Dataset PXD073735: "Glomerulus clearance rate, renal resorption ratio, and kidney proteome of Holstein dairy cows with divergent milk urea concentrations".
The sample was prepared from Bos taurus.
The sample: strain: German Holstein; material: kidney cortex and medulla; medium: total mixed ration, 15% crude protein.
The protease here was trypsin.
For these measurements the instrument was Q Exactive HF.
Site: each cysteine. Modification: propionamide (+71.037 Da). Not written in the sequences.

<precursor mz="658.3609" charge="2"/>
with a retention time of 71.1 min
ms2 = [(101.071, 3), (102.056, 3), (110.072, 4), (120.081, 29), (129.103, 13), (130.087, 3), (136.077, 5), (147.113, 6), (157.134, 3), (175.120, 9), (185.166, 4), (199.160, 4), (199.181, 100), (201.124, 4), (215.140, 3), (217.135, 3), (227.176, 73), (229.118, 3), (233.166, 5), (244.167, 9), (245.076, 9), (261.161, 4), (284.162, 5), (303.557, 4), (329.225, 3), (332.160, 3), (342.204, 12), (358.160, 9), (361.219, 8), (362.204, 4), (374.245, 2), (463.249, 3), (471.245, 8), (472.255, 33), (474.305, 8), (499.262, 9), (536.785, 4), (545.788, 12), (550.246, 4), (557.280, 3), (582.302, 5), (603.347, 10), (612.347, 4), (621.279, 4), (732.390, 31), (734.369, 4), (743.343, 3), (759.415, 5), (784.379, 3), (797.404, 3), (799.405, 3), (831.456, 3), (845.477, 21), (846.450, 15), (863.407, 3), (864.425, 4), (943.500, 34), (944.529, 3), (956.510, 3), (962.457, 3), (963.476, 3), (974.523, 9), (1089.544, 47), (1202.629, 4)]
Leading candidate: LLDEIEELSVR - near certain
PTMs: none
Elemental formula: C57H98N14O21
Intensity explained: 57%
Taxon: Bos taurus
Measured neutral mass: 1314.707 Da
Assignments:
102.056,E immonium
175.120,y1
199.181,a2
201.124,int. LS
227.176,b2
229.118,int. LD
245.076,int. DE
342.204,b3
358.160,int. LDE
361.219,y3
471.245,b4
474.305,y4
603.347,y5
732.390,y6
845.477,y7
956.510,y8-18
974.523,y8
1089.544,y9
1202.629,y10